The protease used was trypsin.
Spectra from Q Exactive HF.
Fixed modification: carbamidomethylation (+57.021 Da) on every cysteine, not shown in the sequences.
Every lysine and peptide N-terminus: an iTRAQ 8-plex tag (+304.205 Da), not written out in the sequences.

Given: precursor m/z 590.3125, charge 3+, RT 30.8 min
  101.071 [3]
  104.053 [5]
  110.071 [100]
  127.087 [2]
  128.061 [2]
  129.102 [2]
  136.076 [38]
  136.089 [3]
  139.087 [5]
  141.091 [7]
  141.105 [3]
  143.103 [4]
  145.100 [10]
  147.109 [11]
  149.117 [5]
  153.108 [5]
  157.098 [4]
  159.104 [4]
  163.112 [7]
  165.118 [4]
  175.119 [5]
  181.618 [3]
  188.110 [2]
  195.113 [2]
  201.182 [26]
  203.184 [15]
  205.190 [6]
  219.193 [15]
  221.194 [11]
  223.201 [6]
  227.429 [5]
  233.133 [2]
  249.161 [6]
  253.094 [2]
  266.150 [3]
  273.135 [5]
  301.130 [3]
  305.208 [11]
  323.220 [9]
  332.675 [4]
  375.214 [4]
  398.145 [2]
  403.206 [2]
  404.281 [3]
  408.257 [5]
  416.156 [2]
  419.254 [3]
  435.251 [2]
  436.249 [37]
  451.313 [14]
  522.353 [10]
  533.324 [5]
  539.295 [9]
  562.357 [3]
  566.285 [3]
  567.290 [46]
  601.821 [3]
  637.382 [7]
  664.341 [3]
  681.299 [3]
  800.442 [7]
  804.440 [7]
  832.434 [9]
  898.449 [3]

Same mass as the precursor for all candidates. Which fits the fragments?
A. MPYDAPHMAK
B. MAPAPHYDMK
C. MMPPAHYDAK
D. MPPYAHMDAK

C, sequence MMPPAHYDAK. For the b and y ions, the match counts are 3 for A, 2 for B, 9 for C and 4 for D.

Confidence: 99%
Peak annotations:
451.313: y1+
522.353: y2+
637.382: y3+
800.442: y4+
601.821: y8++
436.249: b1+
567.290: b2+
664.341: b3+
832.434: b5+
408.257: a1+
539.295: a2+
804.440: a5+
195.113: int PP
266.150: int PPA
403.206: int PPAH
416.156: int HYD
681.299: int PPAHYD
104.053: immonium M
110.071: immonium H
136.076: immonium Y